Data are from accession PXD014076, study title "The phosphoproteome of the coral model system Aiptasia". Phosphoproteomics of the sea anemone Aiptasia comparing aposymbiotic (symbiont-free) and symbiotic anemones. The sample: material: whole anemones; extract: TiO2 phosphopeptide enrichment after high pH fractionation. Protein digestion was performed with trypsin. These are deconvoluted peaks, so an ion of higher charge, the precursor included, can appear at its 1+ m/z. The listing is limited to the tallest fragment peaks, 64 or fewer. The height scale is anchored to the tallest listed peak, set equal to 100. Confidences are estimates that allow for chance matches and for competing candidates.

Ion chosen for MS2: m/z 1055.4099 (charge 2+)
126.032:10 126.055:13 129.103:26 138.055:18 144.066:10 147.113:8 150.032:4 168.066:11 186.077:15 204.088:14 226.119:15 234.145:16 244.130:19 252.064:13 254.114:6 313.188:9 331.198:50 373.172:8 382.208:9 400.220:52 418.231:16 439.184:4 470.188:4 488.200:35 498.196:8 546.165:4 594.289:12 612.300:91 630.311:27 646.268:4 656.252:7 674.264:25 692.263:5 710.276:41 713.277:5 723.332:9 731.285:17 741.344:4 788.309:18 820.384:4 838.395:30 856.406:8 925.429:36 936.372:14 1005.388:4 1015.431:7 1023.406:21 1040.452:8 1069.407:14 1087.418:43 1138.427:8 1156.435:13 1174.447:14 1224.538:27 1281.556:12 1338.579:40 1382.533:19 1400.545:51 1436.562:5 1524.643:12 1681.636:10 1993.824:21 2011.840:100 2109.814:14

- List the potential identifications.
  1. KDEDGEGGPSDSPEPDS(ph)PSK [very high]

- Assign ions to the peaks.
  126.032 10 none
126.055 13 none
129.103 26 y1-H2O
138.055 18 none
144.066 10 none
147.113 8 y1
150.032 4 none
168.066 11 none
186.077 15 none
204.088 14 none
226.119 15 b2-H2O
234.145 16 y2
244.130 19 b2
252.064 13 none
254.114 6 none
313.188 9 y3-H2O
331.198 50 y3
373.172 8 b3
382.208 9 none
400.220 52 y4-H3PO4
418.231 16 none
439.184 4 internal PEPD
470.188 4 b4-H2O
488.200 35 b4
498.196 8 y4
546.165 4 none
594.289 12 none
612.300 91 y6-H3PO4
630.311 27 none
646.268 4 a6
656.252 7 b6-H2O
674.264 25 b6
692.263 5 y6-H2O
710.276 41 y6
713.277 5 b7-H2O
723.332 9 none
731.285 17 b7
741.344 4 y7-H3PO4
788.309 18 b8
820.384 4 none
838.395 30 y8-H3PO4
856.406 8 none
925.429 36 y9-H3PO4
936.372 14 y8
1005.388 4 y9-H2O
1015.431 7 none
1023.406 21 y9
1040.452 8 y10-H3PO4
1069.407 14 b11-H2O
1087.418 43 b11
1138.427 8 y10
1156.435 13 b12-H2O
1174.447 14 b12
1224.538 27 y12-H3PO4
1281.556 12 y13-H3PO4
1338.579 40 y14-H3PO4
1382.533 19 b14-H2O
1400.545 51 b14
1436.562 5 y14
1524.643 12 y16-H3PO4
1681.636 10 b17-H3PO4
1993.824 21 none
2011.840 100 none
2109.814 14 precursor

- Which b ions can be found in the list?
  b2, b3, b4, b6, b7, b8, b11, b12 and b14.

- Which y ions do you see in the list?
  y1, y2, y3, y4, y6, y8, y9, y10 and y14.